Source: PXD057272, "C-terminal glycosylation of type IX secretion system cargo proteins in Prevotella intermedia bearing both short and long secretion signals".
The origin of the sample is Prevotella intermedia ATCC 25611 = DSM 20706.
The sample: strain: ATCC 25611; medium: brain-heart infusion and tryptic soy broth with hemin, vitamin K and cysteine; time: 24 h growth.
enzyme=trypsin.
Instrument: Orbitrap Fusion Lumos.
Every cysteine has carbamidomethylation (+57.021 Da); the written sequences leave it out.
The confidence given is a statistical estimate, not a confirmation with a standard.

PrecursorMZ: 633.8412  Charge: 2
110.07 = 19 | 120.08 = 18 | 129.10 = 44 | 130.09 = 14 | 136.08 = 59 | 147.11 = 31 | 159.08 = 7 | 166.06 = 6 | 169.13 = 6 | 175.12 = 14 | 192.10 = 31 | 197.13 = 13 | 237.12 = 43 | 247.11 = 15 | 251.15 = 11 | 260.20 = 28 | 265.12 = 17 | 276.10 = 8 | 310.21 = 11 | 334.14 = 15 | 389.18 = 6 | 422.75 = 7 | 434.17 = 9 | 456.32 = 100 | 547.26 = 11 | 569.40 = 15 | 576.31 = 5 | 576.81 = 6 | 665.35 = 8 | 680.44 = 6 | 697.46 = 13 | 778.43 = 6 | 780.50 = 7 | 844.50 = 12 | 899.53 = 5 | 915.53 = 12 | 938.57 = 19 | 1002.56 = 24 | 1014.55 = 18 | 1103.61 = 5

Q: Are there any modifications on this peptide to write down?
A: Yes. What should be reported: oxidation on M5.

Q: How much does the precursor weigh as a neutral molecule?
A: 1265.668 Da, the result of (m/z minus 1.00728) times 2.

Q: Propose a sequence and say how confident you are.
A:
* YTSAM(ox)QIPVLK (very strong, 99%)

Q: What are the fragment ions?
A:
* 147.11 = y1
* 260.20 = y2
* 456.32 = y4
* 569.40 = y5
* 697.46 = y6
* 844.50 = y7
* 422.75 = y7 2+
* 915.53 = y8
* 1002.56 = y9
* 1103.61 = y10
* 265.12 = b2
* 129.10 = y1-H2O
* 130.09 = y1-NH3
* 680.44 = y6-NH3
* 780.50 = y7-CH4SO
* 938.57 = y9-CH4SO
* 247.11 = b2-H2O
* 334.14 = b3-H2O
* 237.12 = a2
* 159.08 = internal SA
* 169.13 = internal PV-CO
* 197.13 = internal PV
* 276.10 = internal M(ox)Q
* 310.21 = internal IPV
* 389.18 = internal M(ox)QI
* 434.17 = internal SAM(ox)Q
* 136.08 = immonium Y

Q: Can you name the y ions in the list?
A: y1, y2, y4, y5, y6, y7, y8, y9 and y10.

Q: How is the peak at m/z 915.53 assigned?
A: m/z 915.53 is due to y8, that is, the last 8 residues (AMQIPVLK), charge 1+.

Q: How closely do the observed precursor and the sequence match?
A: Referenced to the computed m/z of 633.8418, the error is -0.9 ppm.

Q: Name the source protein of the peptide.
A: Large ribosomal subunit protein uL5 (rplE, A0A0H5B2S4), residues 24 to 34.